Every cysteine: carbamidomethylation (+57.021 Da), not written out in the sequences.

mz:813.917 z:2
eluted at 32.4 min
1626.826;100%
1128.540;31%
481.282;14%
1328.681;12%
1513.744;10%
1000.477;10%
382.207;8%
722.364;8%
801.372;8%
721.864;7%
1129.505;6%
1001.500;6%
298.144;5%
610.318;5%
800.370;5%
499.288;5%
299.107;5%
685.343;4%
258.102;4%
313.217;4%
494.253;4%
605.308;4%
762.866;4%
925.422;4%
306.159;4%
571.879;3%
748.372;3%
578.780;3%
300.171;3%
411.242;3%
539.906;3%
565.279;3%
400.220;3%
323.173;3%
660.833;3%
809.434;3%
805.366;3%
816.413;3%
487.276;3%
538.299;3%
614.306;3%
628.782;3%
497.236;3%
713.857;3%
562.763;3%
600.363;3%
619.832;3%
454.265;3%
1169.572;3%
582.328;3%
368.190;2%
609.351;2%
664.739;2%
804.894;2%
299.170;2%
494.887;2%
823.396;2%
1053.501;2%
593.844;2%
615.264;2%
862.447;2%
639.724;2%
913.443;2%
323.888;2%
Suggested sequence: IANTVGASIDHELMR
Confidence: 0.99
Elemental formula: C68H115N21O23S; Calculated monoisotopic mass: 1625.8195 Da; Matched intensity: 65%; Cleavages seen: 10 of 14; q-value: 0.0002; Protein: Beta-barrel porin type 2 (CCNA_00162, A0A0H3C3X1); Protein positions: 334-348; Neutral mass: 1625.819 Da; Peptide ends: one end was not made by the enzyme; Residues the ladder does not order: G6-A7, H11-L13, M14-R15
Marked peaks:
1626.826;100% = prec
1128.540;31% = y10
481.282;14% = b5-H2O
1328.681;12% = y12
1513.744;10% = y14
1000.477;10% = y8
382.207;8% = b4-H2O
722.364;8% = y13²⁺ isotope
801.372;8% = none
721.864;7% = y13²⁺
1129.505;6% = none
1001.500;6% = none
298.144;5% = none
610.318;5% = b7-NH3
800.370;5% = y6
499.288;5% = b5
299.107;5% = none
685.343;4% = y5
258.102;4% = none
313.217;4% = none
494.253;4% = none
605.308;4% = y11-H2O²⁺
762.866;4% = none
925.422;4% = none
306.159;4% = y2
571.879;3% = none
748.372;3% = y14-H2O²⁺
578.780;3% = none
300.171;3% = none
411.242;3% = none
539.906;3% = none
565.279;3% = none
400.220;3% = b4
323.173;3% = none
660.833;3% = none
809.434;3% = none
805.366;3% = none
816.413;3% = none
487.276;3% = none
538.299;3% = b6-H2O
614.306;3% = y11²⁺
628.782;3% = none
497.236;3% = none
713.857;3% = none
562.763;3% = none
600.363;3% = none
619.832;3% = none
454.265;3% = none
1169.572;3% = none
582.328;3% = none
368.190;2% = none
609.351;2% = none
664.739;2% = none
804.894;2% = none
299.170;2% = b3
494.887;2% = none
823.396;2% = none
1053.501;2% = y9-H2O
593.844;2% = none
615.264;2% = none
862.447;2% = none
639.724;2% = none
913.443;2% = y7
323.888;2% = none

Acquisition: The sample was obtained from Caulobacter vibrioides NA1000. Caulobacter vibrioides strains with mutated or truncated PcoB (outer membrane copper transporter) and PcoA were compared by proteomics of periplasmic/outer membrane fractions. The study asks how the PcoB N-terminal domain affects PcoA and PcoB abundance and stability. Sample details: strain: NA1000; medium: PYE. For digestion, trypsin was used. MS/MS acquired on timsTOF Pro.